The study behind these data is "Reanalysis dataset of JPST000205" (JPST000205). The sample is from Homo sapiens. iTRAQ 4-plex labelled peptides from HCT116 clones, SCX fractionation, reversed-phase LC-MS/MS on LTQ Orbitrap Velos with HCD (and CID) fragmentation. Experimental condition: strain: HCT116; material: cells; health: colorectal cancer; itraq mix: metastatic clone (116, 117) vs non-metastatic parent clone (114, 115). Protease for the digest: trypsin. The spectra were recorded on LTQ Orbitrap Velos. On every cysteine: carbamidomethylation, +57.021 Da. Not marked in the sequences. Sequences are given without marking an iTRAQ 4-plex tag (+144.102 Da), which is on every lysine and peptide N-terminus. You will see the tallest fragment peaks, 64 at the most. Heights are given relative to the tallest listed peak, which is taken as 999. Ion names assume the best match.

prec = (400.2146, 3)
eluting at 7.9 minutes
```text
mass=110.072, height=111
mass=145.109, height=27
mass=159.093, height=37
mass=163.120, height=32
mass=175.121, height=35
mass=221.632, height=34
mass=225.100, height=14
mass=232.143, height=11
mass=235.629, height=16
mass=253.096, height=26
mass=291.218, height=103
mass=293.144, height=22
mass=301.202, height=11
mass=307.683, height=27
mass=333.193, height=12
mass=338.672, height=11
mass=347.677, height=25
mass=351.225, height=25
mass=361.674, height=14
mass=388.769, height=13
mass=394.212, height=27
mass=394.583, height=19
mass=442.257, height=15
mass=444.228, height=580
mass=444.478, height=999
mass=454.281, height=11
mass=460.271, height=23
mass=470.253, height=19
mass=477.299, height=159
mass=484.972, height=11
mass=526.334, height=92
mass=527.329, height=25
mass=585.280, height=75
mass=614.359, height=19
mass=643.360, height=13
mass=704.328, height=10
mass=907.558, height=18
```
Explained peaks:
ion	m/z
y1	291.22
y2	477.30
y3	614.36
y3^2	307.68
b1	232.14
b2	333.19
b3	470.25
b3^2	235.63
b4	585.28
b4^2	293.14
b5^2	361.67
y2-17	460.27
b5-18	704.33
a3	442.26
prec-18^3	394.21
immonium H	110.07
immonium W	159.09
cleaved tag	145.11
Best candidate: STHDHWK (99%)
Calculated mass: 1197.6134 Da
Intensity explained: 27%
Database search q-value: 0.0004
Protein match: Inorganic pyrophosphatase (PPA1, Q15181)
Organism: Homo sapiens
Observed mass: 1197.622 Da
Stretches of unproven order: none